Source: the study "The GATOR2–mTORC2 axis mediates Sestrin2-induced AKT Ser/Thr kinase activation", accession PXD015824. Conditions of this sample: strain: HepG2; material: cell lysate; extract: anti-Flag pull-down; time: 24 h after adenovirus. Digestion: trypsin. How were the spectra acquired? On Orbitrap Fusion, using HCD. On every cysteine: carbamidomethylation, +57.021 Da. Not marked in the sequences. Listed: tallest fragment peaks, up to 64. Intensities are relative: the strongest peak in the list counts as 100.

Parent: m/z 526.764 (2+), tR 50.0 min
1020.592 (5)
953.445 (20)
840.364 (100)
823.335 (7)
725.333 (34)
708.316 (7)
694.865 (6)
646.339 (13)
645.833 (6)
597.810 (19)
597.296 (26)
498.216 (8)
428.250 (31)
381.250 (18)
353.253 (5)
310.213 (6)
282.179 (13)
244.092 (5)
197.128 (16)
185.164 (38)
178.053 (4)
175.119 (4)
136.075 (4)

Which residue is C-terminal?
Arginine, written R.

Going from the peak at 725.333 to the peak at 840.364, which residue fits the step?
Spacing 115.031 -> aspartate (D), residue mass 115.027.

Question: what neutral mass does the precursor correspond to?
It comes to 1051.513 Da, via (m/z − 1.00728) × 2.

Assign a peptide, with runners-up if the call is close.
VLDQVCYR
Conf.: high

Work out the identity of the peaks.
136.08 [imm(Y)], 175.12 [y(1)], 185.16 [a(2)], 244.09 [internal-DQ], 498.22 [y(3)], 708.32 [y(5)-NH3], 725.33 [y(5)], 823.34 [y(6)-NH3], 840.36 [y(6)], 953.45 [y(7)]

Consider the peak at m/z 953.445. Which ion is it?
Peak m/z 953.445 -> y(7): the last 7 residues (LDQVCYR), charge 1+.